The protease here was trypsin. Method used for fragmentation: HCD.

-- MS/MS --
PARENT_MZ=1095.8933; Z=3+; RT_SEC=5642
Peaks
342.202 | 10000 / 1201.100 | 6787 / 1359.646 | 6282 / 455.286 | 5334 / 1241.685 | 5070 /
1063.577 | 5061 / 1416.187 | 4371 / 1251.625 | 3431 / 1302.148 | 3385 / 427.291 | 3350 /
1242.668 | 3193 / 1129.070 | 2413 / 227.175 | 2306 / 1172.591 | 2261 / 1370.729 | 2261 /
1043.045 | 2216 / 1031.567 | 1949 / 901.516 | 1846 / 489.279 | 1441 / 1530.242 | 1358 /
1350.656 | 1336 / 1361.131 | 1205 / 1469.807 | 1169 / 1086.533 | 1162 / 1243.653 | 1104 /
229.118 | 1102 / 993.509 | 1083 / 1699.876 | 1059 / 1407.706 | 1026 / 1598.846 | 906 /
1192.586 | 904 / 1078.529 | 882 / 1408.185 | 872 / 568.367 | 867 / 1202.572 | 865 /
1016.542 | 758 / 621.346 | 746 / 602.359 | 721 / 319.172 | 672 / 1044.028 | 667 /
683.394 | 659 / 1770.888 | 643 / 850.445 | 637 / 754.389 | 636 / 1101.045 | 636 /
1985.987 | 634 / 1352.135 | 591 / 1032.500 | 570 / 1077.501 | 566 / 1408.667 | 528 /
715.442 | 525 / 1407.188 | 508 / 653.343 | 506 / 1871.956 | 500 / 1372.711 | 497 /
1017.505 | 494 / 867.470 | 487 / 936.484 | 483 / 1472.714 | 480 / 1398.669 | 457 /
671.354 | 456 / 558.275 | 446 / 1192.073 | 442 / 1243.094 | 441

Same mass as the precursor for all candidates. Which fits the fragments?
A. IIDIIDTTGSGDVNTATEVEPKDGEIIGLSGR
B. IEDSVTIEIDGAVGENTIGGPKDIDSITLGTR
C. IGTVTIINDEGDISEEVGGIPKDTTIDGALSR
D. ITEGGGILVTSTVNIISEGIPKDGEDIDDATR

Answer: A

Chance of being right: 99%
Explained peaks: b2 at 227.18, int(ID) at 229.12, y3 at 319.17, b3 at 342.20, a4 at 427.29, b4 at 455.29, y5 at 489.28, b5 at 568.37, y6 at 602.36, y12(2+) at 621.35, b6 at 683.39, y7 at 715.44, y16(2+) at 850.45, b8-H2O at 867.47, y9 at 901.52, y18(2+) at 936.48, y19(2+) at 993.51, y10 at 1016.54, y20(2+) at 1043.05, y22(2+) at 1129.07, y23(2+) at 1172.59, y24-H2O(2+) at 1192.07, y24-NH3(2+) at 1192.59, y24(2+) at 1201.10, y12 at 1241.69, y25-NH3(2+) at 1243.09, y25(2+) at 1251.63, y26(2+) at 1302.15, y27-H2O(2+) at 1350.66, y27(2+) at 1359.65, y13 at 1370.73, y28-H2O(2+) at 1407.19, y28-NH3(2+) at 1407.71, y28(2+) at 1416.19, y14 at 1469.81, y29(2+) at 1472.71, y30(2+) at 1530.24, y15 at 1598.85, y16 at 1699.88, y17 at 1770.89, y18 at 1871.96, y19 at 1985.99